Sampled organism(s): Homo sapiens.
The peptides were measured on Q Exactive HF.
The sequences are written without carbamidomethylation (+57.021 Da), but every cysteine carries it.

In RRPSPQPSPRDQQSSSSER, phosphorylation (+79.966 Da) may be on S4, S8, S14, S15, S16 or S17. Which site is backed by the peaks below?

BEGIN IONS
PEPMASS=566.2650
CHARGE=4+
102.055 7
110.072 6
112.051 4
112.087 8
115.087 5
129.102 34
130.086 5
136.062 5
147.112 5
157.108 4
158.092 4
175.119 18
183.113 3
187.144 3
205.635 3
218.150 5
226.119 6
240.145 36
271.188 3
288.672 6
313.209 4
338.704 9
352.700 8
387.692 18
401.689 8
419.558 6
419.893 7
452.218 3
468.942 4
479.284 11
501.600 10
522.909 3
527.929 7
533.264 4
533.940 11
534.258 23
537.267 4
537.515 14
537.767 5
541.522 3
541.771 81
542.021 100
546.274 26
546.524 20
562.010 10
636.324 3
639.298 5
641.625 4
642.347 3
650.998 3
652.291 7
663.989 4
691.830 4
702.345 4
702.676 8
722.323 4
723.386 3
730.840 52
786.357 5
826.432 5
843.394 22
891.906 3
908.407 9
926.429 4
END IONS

Modification site S4, peptide RRPS(ph)PQPSPRDQQSSSSER. On the basis of b6^2 at 401.689, y13^2 at 730.840 and y15^2 at 843.394, the site that fits is S4, not S8. The observation of y13^2 at 730.840, y15^2 at 843.394 and y8 at 908.407 is consistent with S4 and inconsistent with S14. Ion evidence (y13^2 at 730.840, y15^2 at 843.394 and y8 at 908.407) fits S4, not S15.

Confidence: firm
What each peak is:
y1: 175.119
y6: 652.291
y8: 908.407
y13^2: 730.840
y15^2: 843.394
b2: 313.209
b2^2: 157.108
b3^2: 205.635
b6^2: 401.689
b11^3: 452.218
y1-NH3: 158.092
y13-NH3^2: 722.323
y14-NH3^2: 786.357
y17-H3PO4^2: 926.429
b4-H3PO4: 479.284
b4-H3PO4^2: 240.145
b5-H3PO4^2: 288.672
b6-H3PO4^2: 352.700
prec-H3PO4^4: 541.771
prec-NH3^4: 562.010
internal PQ: 226.119
E immonium: 102.055
R-NH3 immonium: 112.087
prec-H3PO4^4+i: 542.021